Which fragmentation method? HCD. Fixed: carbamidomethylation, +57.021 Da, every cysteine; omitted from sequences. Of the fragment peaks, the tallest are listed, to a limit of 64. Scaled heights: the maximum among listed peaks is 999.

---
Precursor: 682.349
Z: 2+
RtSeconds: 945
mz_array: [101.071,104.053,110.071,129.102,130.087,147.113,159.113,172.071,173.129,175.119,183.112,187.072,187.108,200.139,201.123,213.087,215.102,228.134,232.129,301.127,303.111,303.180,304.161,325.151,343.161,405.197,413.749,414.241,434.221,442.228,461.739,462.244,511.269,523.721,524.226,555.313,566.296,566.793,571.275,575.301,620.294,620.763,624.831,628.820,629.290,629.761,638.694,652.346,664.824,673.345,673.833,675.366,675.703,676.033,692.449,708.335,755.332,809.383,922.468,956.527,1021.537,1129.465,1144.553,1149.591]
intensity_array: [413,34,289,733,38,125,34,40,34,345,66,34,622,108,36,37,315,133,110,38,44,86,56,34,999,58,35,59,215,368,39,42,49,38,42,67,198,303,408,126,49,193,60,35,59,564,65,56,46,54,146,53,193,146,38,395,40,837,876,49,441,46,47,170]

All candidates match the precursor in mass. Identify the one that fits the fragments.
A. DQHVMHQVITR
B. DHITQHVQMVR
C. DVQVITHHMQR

Option C.

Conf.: 99%
Ion assignments: b3 = 343.161, y7 = 922.468, y6 = 809.383, a2 = 187.108, y8 = 1021.537, Imm-Q = 101.071, y4 = 571.275, y5 = 708.335, b4 = 442.228, y1 = 175.119, b2 = 215.102, y9-NH3 2+ = 566.793, Imm-H = 110.071, y3 = 434.221, y9-H2O 2+ = 566.296, y9 = 1149.591, prec-NH3 2+ = 673.833, VQ internal = 228.134, y9 2+ = 575.301, VQ-CO internal = 200.139, y2 = 303.180, b5 = 555.313, y10 2+ = 624.831, y6 2+ = 405.197, prec-H2O 2+ = 673.345, y8 2+ = 511.269, y7 2+ isotope = 462.244, y7 2+ = 461.739, Imm-M = 104.053, b3-H2O = 325.151